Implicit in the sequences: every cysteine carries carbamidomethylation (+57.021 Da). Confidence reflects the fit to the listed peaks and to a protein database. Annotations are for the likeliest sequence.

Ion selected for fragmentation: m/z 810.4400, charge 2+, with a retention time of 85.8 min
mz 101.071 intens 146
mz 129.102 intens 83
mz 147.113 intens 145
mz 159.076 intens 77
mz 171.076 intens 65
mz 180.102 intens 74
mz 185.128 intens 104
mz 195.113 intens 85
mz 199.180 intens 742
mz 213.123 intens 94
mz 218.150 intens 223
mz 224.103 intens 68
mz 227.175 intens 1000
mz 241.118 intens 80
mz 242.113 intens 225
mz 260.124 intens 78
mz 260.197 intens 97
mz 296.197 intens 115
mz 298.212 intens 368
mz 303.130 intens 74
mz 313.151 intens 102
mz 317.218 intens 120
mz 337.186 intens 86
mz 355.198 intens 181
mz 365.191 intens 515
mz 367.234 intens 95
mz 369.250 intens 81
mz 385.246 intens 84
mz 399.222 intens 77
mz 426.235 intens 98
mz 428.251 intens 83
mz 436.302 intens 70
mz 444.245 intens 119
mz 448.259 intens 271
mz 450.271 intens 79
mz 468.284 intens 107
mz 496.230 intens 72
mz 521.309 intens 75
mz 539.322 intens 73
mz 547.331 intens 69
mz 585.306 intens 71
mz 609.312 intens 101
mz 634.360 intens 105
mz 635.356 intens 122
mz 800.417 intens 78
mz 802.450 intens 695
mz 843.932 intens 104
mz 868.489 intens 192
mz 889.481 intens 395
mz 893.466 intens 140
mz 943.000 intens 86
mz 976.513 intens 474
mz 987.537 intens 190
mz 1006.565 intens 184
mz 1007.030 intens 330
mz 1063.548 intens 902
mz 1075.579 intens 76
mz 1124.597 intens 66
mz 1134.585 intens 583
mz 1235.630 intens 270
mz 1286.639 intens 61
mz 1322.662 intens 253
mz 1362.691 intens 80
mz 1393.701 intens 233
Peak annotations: 129.102 y1-H2O, 147.113 y1, 159.076 internal-AS, 185.128 internal-LA, 199.180 a2, 218.150 y2, 227.175 b2, 242.113 internal-AST-H2O, 260.124 internal-AST, 298.212 b3, 317.218 y3, 355.198 internal-PASV, 367.234 b4-H2O, 385.246 b4, 448.259 y4, 468.284 b5-H2O, 539.322 b6-H2O, 547.331 y5, 585.306 internal-PASVMV, 609.312 y13-H2O++, 634.360 y6, 800.417 b9-H2O, 802.450 y8, 889.481 y9, 976.513 y10, 1063.548 y11, 1134.585 y12, 1235.630 y13, 1322.662 y14, 1393.701 y15
Ranking:
  LLASTASSSPASVMVAK	99%
Molecular formula: C69H122N18O24S
Calculated mass: 1618.8600 Da
Cleavages seen: 14 of 16
Protein match: Dual 3',5'-cyclic-AMP and -GMP phosphodiesterase 11A (PDE11A, Q9HCR9)
Protein positions: 913-929
Neutral mass: 1618.865 Da
Order not shown by the fragments: P10-A11

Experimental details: The sample material stems from Homo sapiens. The sample: material: prostate tissue, FFPE radical prostatectomy; extract: whole cell protein extract, FASP digest; method: super-SILAC spike-in, SAX fractionation, Q Exactive. The proteins underwent trypsin digestion. Frag. method: HCD.